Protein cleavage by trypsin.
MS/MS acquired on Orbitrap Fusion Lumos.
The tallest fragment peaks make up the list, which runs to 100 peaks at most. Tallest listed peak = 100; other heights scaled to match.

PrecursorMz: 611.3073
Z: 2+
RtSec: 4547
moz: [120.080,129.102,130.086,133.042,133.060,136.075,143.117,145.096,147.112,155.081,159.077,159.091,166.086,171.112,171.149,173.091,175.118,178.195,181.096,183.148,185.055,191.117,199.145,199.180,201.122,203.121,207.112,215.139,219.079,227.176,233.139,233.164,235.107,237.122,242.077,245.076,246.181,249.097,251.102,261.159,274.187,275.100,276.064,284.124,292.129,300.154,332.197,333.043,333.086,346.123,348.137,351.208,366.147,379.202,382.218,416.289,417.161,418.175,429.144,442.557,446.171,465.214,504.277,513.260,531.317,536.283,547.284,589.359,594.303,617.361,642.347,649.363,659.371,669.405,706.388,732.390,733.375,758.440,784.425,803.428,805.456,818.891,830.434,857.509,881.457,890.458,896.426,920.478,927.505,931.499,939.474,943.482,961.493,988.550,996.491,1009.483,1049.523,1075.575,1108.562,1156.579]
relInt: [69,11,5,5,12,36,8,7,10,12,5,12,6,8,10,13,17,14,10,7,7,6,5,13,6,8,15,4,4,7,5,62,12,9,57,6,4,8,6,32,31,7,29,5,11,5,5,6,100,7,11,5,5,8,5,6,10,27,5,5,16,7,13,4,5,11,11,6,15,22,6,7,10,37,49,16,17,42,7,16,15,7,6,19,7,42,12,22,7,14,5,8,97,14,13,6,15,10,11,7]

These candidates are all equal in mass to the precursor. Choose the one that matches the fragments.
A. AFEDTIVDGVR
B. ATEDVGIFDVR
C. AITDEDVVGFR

B (ATEDVGIFDVR). Matching b and y ions: 2 for A, 10 for B and 2 for C.

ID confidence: 0.99
Marked peaks: 175.118 [y1 +R]; 274.187 [y2 +V]; 536.283 [y4 +FD]; 649.363 [y5 +I]; 706.388 [y6 +G]; 805.456 [y7 +V]; 920.478 [y8 +D]; 1049.523 [y9 +E]; 173.091 [b2 +AT]; 417.161 [b4 +ED]; 155.081 [b2-H2O]; 284.124 [b3-H2O]; 145.096 [a2]; 120.080 [immonium F]